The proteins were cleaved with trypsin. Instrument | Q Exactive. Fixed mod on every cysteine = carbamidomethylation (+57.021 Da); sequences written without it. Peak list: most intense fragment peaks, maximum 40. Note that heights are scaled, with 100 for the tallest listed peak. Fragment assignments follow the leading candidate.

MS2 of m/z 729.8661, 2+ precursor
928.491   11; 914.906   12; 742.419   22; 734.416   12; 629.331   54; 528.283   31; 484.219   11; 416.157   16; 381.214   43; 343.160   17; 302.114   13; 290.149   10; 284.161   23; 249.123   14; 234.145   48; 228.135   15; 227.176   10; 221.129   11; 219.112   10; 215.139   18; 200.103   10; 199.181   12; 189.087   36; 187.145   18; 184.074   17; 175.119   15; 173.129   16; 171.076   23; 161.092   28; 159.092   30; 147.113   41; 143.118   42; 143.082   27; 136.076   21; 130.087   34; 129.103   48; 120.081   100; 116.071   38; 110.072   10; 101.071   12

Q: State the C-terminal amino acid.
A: Lysine, symbol K.

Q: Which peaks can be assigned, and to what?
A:
| m/z | ion |
|---|---|
| 147.113 | y1 +K |
| 234.145 | y2 +S |
| 381.214 | y3 +F |
| 528.283 | y4 +F |
| 629.331 | y5 +T |
| 742.419 | y6 +I |
| 928.491 | y7 +W |
| 189.087 | b2 +ST |
| 129.103 | y1-H2O |
| 130.087 | y1-NH3 |
| 171.076 | b2-H2O |
| 284.161 | b3-H2O |
| 161.092 | a2 |
| 187.145 | int TL-CO |
| 215.139 | int TL |
| 221.129 | int TF-CO |
| 228.135 | int LN |
| 249.123 | int TF |
| 302.114 | int DW |
| 343.160 | int LND |
| 416.157 | int NDW |
| 120.081 | immonium F |
| 159.092 | immonium W |

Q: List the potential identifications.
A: STLNDWITFFSK
Match confidence: 0.99

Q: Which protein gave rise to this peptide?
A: Progesterone binding protein (NCU04213, Q1K7C5), residues 95 to 106.

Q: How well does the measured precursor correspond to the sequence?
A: Computed m/z 729.8668, giving -1.0 ppm error.

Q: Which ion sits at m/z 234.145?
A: The peak at m/z 234.145 is the ion y2, which here means the last 2 residues (SK), charge 1+.